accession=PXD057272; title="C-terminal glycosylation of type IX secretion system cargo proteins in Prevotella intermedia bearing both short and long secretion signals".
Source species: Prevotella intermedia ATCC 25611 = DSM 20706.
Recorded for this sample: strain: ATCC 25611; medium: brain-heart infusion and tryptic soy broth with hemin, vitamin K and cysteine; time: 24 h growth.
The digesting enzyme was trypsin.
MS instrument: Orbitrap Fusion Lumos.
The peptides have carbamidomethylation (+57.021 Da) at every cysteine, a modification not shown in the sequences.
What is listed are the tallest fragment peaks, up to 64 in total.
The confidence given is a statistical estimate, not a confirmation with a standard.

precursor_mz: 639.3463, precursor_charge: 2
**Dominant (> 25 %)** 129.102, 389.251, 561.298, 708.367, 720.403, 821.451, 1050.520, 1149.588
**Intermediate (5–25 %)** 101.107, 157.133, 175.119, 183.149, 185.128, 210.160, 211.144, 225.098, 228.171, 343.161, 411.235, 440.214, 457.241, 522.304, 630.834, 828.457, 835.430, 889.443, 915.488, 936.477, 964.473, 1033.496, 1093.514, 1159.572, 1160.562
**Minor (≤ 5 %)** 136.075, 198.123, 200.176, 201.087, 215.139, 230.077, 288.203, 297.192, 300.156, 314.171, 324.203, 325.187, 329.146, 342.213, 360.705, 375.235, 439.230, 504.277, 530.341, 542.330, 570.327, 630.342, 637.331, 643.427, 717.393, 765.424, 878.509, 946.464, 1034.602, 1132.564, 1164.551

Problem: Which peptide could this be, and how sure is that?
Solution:
- KVNDLFGDTLR (high, 99%)

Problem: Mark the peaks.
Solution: 175.119 y1; 288.203 y2; 389.251 y3; 504.277 y4; 561.298 y5; 708.367 y6; 821.451 y7; 936.477 y8; 1050.520 y9; 1149.588 y10; 228.171 b2; 342.213 b3; 457.241 b4; 570.327 b5; 717.393 b6; 889.443 b8; 1033.496 y9-NH3; 1132.564 y10-NH3; 210.160 b2-H2O; 211.144 b2-NH3; 324.203 b3-H2O; 325.187 b3-NH3; 439.230 b4-H2O; 440.214 b4-NH3; 101.107 a1; 200.176 a2; 542.330 a5; 630.342 p-H2O²⁺; 630.834 p-NH3²⁺; 215.139 int TL; 230.077 int ND; 329.146 int VND; 343.161 int NDL
Probably mixed in: LAEEDPTFTVR [z=2] - 185.128 b2; 314.171 b3; 375.235 y3; 522.304 y4; 720.403 y6; 835.430 y7; 964.473 y8; 1093.514 y9; 1164.551 y10